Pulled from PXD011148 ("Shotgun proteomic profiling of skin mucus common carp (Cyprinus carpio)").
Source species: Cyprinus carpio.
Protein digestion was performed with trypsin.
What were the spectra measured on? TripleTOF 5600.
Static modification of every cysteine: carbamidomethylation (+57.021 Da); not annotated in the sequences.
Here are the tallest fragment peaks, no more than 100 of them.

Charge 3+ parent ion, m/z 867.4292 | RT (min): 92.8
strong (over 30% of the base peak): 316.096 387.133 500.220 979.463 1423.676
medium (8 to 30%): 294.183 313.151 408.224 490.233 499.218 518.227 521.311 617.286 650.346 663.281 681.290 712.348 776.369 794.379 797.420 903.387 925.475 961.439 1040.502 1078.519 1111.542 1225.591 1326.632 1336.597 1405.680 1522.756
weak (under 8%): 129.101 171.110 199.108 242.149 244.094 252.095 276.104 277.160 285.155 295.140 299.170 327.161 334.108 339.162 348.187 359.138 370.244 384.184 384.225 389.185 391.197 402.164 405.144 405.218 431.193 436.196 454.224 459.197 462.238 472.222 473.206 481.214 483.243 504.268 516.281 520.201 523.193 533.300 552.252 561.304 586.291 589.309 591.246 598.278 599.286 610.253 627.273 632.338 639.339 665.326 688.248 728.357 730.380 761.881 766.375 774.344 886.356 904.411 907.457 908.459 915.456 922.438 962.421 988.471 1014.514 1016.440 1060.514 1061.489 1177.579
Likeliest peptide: EGM(+15.99)ALYLQGVVPTNADQFEINFK (near certain)
Modifications: oxidation on M3; Calculated monoisotopic mass: 2599.2628 Da; Precursor error: +1.1 ppm; Backbone bonds with an ion: 19 of 22; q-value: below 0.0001; From protein: Uncharacterized protein lgals4 isoform X3 (lgals4, A0A9R0BDJ3); Taxon: Cyprinus carpio; Order taken from the database: E1-M3, F22-K23
Fragment assignments:
mz,ion
129.101,y1-H2O
199.108,internal-PT
242.149,internal-LQ
244.094,internal-DQ
276.104,internal-GM(+15.99)A
277.160,y2-NH3
285.155,internal-QGV
294.183,y2
295.140,internal-PTN-H2O
299.170,internal-LQG
313.151,internal-PTN
316.096,b3-H2O
334.108,b3
384.225,internal-QGVV
387.133,b4-H2O
389.185,internal-GM(+15.99)AL
391.197,y3-NH3
402.164,internal-TNAD
405.144,b4
408.224,y3
462.238,internal-YLQG
490.233,a5
499.218,internal-PTNAD
500.220,b5-H2O
518.227,b5
520.201,internal-DQFE
521.311,y4
627.273,internal-PTNADQ
632.338,y5-H2O
650.346,y5
663.281,b6-H2O
681.290,b6
712.348,y12^2
730.380,b7-CH4SO
761.881,y13^2
766.375,a7
776.369,b7-H2O
794.379,b7
797.420,y6
904.411,b8-H2O
907.457,y7-H2O
908.459,y7-NH3
915.456,b9-CH4SO
922.438,b8
925.475,y7
961.439,b9-H2O
962.421,b9-NH3
979.463,b9
1040.502,y8
1060.514,b10-H2O
1061.489,b10-NH3
1078.519,b10
1111.542,y9
1177.579,b11
1225.591,y10
1326.632,y11
1405.680,y12-H2O
1423.676,y12
1522.756,y13